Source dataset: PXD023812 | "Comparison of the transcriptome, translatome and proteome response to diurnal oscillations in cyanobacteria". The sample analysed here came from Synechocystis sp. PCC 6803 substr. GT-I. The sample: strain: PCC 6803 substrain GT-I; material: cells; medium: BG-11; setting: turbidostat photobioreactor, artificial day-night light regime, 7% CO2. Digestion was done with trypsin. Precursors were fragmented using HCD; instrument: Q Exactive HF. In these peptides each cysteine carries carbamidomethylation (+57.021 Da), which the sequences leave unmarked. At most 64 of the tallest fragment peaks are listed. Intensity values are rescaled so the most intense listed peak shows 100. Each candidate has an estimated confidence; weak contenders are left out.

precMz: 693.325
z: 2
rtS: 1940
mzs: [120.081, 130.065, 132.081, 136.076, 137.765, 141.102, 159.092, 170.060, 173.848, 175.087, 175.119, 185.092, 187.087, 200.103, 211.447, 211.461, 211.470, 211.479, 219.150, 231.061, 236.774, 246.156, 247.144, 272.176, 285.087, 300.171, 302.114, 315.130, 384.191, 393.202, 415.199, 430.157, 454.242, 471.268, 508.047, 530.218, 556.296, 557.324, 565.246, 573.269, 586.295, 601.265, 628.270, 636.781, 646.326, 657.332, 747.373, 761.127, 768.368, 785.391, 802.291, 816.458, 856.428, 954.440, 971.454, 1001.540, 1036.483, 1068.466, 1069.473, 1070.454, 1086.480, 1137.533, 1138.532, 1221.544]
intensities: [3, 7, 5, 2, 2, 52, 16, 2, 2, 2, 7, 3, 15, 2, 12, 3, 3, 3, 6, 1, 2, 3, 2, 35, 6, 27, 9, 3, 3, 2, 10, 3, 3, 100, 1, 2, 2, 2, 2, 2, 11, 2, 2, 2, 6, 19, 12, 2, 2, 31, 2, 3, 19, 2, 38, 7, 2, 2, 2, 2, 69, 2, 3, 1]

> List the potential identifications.
LWDN[Deamidated]AQADPQAR (99%)

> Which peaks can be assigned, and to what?
175.12 is y1, 246.16 is y2, 471.27 is y4, 586.30 is y5, 657.33 is y6, 785.39 is y7, 393.20 is y7++, 856.43 is y8, 971.45 is y9, 1086.48 is y10, 636.78 is y11++, 300.17 is b2, 415.20 is b3, 601.27 is b5, 454.24 is y4-NH3, 768.37 is y7-NH3, 384.19 is y7-H2O++, 1068.47 is y10-H2O, 628.27 is y11-NH3++, 272.18 is a2, 573.27 is a5, 200.10 is int(AQ), 231.06 is int(DN[Deamidated]), 302.11 is int(WD), 315.13 is int(N[Deamidated]AQ), 430.16 is int(DN[Deamidated]AQ), 159.09 is imm W, 1069.47 is y10-H2O iso1

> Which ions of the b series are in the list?
b2, b3 and b5.